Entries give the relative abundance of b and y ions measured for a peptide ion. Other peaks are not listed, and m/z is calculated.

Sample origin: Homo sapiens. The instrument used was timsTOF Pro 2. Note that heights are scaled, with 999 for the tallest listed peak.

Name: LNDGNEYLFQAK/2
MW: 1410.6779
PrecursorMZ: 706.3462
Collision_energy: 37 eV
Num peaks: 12
343.161 365 b3
346.208 887 y3
493.277 578 y4
606.361 337 y5
643.268 342 b6
769.424 993 y6
806.332 432 b7
898.467 999 y7
1012.510 326 y8
1069.531 881 y9
1184.558 342 y10
1298.601 135 y11

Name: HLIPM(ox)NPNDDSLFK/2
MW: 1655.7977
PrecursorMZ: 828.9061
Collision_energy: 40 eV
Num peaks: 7
364.234 999 b3
494.297 488 y4
722.365 918 b6
935.447 523 y8
1049.490 709 y9
1293.578 616 y11
1363.631 511 b12

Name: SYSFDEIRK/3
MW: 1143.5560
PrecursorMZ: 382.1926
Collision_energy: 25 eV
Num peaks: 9
303.214 896 y2
330.687 591 y5++
404.222 712 y6++
416.298 500 y3
447.738 597 y7++
545.341 442 y4
660.367 999 y5
807.436 494 y6
894.468 580 y7

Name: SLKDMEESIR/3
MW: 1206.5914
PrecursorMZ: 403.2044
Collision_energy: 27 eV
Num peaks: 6
375.235 999 y3
444.245 485 b4
504.278 570 y4
575.286 633 b5
633.320 450 y5
764.361 837 y6

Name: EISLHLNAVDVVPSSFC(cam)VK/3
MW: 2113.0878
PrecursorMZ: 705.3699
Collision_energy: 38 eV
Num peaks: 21
406.212 117 y3
412.702 278 y7++
439.740 134 b8++
546.788 134 b10++
553.280 70 y4
569.284 119 y10++
580.309 111 b5
640.312 80 y5
693.393 67 b6
694.383 89 b13++
727.344 237 y6
807.436 170 b7
824.397 999 y7
878.473 50 b8
923.466 111 y8
977.541 73 b9
1022.534 56 y9
1092.568 196 b10
1137.561 110 y10
1191.637 47 b11
1561.822 12 b15

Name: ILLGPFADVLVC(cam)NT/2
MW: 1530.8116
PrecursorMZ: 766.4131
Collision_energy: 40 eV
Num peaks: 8
394.139 999 y3
493.208 764 y4
827.466 421 b8
891.424 735 y8
926.535 891 b9
1039.619 421 b10
1135.545 196 y10
1138.687 460 b11

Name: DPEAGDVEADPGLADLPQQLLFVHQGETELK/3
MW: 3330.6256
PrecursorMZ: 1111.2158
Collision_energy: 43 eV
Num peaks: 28
342.130 407 b3
413.167 379 b4
470.188 407 b5
490.287 218 y4
520.772 597 y9++
585.215 265 b6
594.306 469 y10++
676.351 118 y6
684.284 341 b7
707.390 568 y12++
813.326 483 b8
883.975 393 y15++
884.363 369 b9
941.469 294 y8
998.031 502 y17++
999.390 279 b10
1033.549 346 y18++
1040.537 535 y9
1090.092 445 y19++
1167.129 999 y21++
1187.605 436 y10
1224.642 256 y22++
1260.161 488 y23++
1266.548 620 b13
1300.690 142 y11
1324.682 412 y24++
1374.216 308 y25++
1460.240 450 y27++

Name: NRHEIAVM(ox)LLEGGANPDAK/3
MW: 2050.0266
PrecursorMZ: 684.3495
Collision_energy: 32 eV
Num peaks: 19
204.609 679 b3++
410.725 616 b7++
430.230 295 y4
484.243 465 b8++
540.785 502 b9++
542.785 722 y11++
616.303 339 y12++
661.848 735 b11++
672.331 528 y7
721.374 515 b6
729.353 999 y8
811.409 918 b15++
820.442 145 b7
858.395 616 y9
952.968 942 b18++
971.479 459 y10
1080.562 132 b9
1084.563 478 y11
1231.599 201 y12